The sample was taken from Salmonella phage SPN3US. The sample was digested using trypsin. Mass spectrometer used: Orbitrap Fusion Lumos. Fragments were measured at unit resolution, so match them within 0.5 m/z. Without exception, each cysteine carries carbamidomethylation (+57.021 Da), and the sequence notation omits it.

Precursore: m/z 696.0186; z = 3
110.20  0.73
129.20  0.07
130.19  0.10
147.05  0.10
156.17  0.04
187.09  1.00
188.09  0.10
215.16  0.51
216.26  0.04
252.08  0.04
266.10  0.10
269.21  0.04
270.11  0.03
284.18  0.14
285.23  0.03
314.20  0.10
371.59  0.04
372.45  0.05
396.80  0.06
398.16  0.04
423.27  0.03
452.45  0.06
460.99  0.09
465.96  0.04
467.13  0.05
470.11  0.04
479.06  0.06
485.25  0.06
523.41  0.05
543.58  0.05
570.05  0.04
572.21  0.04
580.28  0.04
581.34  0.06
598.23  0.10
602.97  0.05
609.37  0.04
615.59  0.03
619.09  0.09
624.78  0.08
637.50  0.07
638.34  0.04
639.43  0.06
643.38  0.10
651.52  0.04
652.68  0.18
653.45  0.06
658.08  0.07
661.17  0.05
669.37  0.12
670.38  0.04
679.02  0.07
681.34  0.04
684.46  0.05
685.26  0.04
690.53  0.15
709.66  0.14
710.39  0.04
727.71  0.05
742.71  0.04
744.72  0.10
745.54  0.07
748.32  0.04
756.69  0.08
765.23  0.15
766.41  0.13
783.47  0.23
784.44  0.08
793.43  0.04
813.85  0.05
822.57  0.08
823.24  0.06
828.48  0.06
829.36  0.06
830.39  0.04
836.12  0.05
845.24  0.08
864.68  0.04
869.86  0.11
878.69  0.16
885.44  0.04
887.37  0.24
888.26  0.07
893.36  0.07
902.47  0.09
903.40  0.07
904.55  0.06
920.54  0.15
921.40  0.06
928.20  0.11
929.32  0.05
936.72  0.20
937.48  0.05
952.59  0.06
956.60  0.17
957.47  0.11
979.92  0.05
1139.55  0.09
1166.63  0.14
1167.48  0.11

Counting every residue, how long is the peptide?
Peptide length = 18 residues.

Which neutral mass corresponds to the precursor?
First m/z − 1.00728, then × 3: 2085.034 Da.

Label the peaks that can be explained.
  147.05 y1 +K
  284.18 y2 +H
  485.25 y4 +SN
  598.23 y5 +L
  669.37 y6 +A
  783.47 y7 +N
  920.54 y8 +H
  460.99 y8^2+
  765.23 y13^2+
  822.57 y14^2+ +D
  887.37 y15^2+ +E
  936.72 y16^2+ +V
  215.16 b2 +DV
  314.20 b3 +V
  828.48 b7
  956.60 b8 +Q
  1166.63 b10 +PL
  652.68 b11^2+ +H
  709.66 b12^2+ +N
  744.72 b13^2+ +A
  845.24 b15^2+ +LS
  130.19 y1-NH3
  581.34 y5-NH3
  643.38 b11-H2O^2+
  187.09 a2
  110.20 imm. H
  670.38 y6 M+1
  784.44 y7 M+1
  921.40 y8 M+1
  957.47 b8 M+1
  1167.48 b10 M+1

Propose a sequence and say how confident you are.
DVVEDNRQPLHNALSNHK (very strong, 99%)

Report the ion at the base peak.
That's a2 at m/z 187.09, in other words the first 2 residues (DV), charge 1+, minus CO.

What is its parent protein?
Putative major capsid protein (SPN3US_0075, G5DEG8), residues 196 to 213.

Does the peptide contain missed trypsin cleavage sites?
No cut occurred after R7, so the count is 1.